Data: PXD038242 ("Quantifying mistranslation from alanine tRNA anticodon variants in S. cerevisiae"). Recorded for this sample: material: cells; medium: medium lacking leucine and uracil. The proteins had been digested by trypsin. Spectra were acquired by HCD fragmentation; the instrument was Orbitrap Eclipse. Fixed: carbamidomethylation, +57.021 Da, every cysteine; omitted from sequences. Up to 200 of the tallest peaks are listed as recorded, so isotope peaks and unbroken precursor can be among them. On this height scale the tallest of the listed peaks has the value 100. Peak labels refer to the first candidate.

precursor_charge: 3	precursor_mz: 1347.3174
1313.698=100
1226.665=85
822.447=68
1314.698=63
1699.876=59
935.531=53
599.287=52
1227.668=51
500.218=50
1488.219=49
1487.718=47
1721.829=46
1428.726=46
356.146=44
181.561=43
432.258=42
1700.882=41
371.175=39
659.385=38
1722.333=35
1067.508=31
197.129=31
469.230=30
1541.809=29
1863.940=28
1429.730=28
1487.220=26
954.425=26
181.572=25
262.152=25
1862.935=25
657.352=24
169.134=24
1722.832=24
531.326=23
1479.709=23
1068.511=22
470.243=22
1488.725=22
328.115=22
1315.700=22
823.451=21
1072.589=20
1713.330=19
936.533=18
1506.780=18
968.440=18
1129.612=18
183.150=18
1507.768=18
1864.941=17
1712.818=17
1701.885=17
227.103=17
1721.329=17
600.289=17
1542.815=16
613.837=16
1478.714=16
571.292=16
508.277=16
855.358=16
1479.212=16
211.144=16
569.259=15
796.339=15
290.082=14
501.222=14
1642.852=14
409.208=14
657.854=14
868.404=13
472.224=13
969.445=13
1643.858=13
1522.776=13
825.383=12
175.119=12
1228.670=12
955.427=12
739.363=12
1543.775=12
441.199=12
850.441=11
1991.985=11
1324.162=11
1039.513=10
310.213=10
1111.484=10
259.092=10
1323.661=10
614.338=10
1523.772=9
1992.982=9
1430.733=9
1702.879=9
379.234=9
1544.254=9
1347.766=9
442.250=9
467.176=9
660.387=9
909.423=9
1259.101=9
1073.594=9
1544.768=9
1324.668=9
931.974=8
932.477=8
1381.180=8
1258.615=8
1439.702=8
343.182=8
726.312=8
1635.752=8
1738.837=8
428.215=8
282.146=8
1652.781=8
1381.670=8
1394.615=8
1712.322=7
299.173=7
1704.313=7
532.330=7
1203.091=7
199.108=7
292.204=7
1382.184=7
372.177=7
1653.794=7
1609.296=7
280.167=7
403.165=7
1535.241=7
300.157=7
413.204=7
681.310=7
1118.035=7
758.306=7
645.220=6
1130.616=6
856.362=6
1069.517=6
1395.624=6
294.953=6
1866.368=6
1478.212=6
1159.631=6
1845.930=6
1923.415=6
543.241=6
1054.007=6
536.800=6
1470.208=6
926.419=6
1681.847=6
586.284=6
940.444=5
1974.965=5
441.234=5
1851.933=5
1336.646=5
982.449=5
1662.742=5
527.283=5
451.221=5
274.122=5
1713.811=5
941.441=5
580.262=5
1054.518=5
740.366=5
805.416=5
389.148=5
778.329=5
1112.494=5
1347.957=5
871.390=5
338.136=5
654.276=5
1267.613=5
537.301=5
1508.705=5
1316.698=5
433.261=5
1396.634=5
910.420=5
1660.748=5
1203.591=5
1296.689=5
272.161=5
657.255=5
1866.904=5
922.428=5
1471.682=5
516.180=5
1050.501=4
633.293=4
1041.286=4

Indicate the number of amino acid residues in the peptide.
Peptide length = 34 residues.

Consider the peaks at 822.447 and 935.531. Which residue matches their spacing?
The distance between the peaks is 113.084, which fits the residue mass of leucine or isoleucine (L/I), 113.084.

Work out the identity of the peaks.
175.119 [y1 +R]; 262.152 [y2 +S]; 432.258 [y3 +K(+42.01)]; 531.326 [y4 +V]; 659.385 [y5 +Q]; 822.447 [y6 +Y]; 935.531 [y7 +L]; 1072.589 [y8 +H]; 536.800 [y8(2+)]; 1129.612 [y9 +G]; 1226.665 [y10 +P]; 613.837 [y10(2+)]; 1313.698 [y11 +S]; 657.352 [y11(2+)]; 1428.726 [y12 +D]; 1541.809 [y13 +L]; 1642.852 [y14 +T]; 1699.876 [y15 +G]; 850.441 [y15(2+)]; 1862.935 [y16 +Y]; 931.974 [y16(2+)]; 1991.985 [y17 +E]; 1118.035 [y19(2+) +EN]; 1203.091 [y20(2+) +K(+42.01)]; 1323.661 [y22(2+) +IQ]; 1381.180 [y23(2+) +D]; 1487.220 [y25(2+) +PD]; 1721.329 [y29(2+)]; 197.129 [b2 +VP]; 310.213 [b3 +L]; 470.243 [b4 +C]; 599.287 [b5 +E]; 825.383 [b7 +PE]; 954.425 [b8 +E]; 1067.508 [b9 +L]; 1394.615 [b12 +PDD]; 1635.752 [b14 +IQ]; 805.416 [y6-NH3]; 1845.930 [y16-NH3]; 1974.965 [y17-NH3]; 1258.615 [y21-NH3(2+)]; 1478.212 [y25-H2O(2+)]; 1478.714 [y25-NH3(2+)]; 1535.241 [y26-NH3(2+)]; 1712.322 [y29-H2O(2+)]; 292.204 [b3-H2O]; 169.134 [a2]; 442.250 [a4]; 571.292 [a5]; 1039.513 [a9]; 183.150 [int PL-CO]; 199.108 [int EP-CO]; 211.144 [int PL]; 227.103 [int EP]; 259.092 [int EE]; 272.161 [int GTL]; 274.122 [int LC]; 282.146 [int K(+42.01)E-H2O]; 290.082 [int CE]; 299.173 [int QK(+42.01)]; 300.157 [int K(+42.01)E]; 328.115 [int PDD]; 338.136 [int EPE-H2O]; 356.146 [int EPE]; 371.175 [int PLC]; 372.177 [int EEL]; 403.165 [int LCE]; 413.204 [int LDSP]; 428.215 [int QK(+42.01)E]; 441.199 [int LPDD]; 469.230 [int PEEL]; 500.218 [int PLCE]; 516.180 [int CEPE]; 527.283 [int DIQK(+42.01)]; 543.241 [int K(+42.01)ENE]; 569.259 [int PDDIQ]; 681.310 [int PEELPD]; 726.312 [int PLCEPE]; 739.363 [int PDDIQK(+42.01)]; 433.261 [y3 M+1]; 501.222 [int PLCE M+1]; 532.330 [y4 M+1]; 537.301 [y8(2+) M+1]; 600.289 [b5 M+1]; 614.338 [y10(2+) M+1]; 657.854 [y11(2+) M+1]; 660.387 [y5 M+1]; 740.366 [int PDDIQK(+42.01) M+1]; 823.451 [y6 M+1]; 932.477 [y16(2+) M+1]; 936.533 [y7 M+1]; 955.427 [b8 M+1]; 1068.511 [b9 M+1]; 1069.517 [b9 M+2]; 1073.594 [y8 M+1]; 1130.616 [y9 M+1]; 1203.591 [y20(2+) M+1]; 1227.668 [y10 M+1]; 1228.670 [y10 M+2]; 1314.698 [y11 M+1]; 1315.700 [y11 M+2]; 1316.698 [y11 M+3]; 1324.162 [y22(2+) M+1]; 1324.668 [y22(2+) M+2]; 1381.670 [y23(2+) M+1]; 1382.184 [y23(2+) M+2]; 1395.624 [b12 M+1]; 1396.634 [b12 M+2]; 1429.730 [y12 M+1]; 1430.733 [y12 M+2]; 1479.212 [y25-NH3(2+) M+1]; 1479.709 [y25-NH3(2+) M+2]; 1487.718 [y25(2+) M+1]; 1488.219 [y25(2+) M+2]; 1488.725 [y25(2+) M+3]; 1542.815 [y13 M+1]; 1643.858 [y14 M+1]; 1700.882 [y15 M+1]; 1701.885 [y15 M+2]; 1702.879 [y15 M+3]; 1712.818 [y29-H2O(2+) M+1]; 1713.330 [y29-H2O(2+) M+2]; 1721.829 [y29(2+) M+1]; 1722.333 [y29(2+) M+2]; 1722.832 [y29(2+) M+3]; 1863.940 [y16 M+1]; 1864.941 [y16 M+2]; 1992.982 [y17 M+1]

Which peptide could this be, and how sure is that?
VPLCEPEELPDDIQK(+42.01)ENEYGTLDSPGHLYQVK(+42.01)SR (confidence 90%)

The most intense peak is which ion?
The peak at m/z 1313.698 comes from y11, that is, the last 11 residues (SPGHLYQVKSR), charge 1+.

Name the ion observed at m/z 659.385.
The annotation at m/z 659.385 is y5, which stands for the last 5 residues (QVKSR), charge 1+.

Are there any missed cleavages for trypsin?
No missed sites.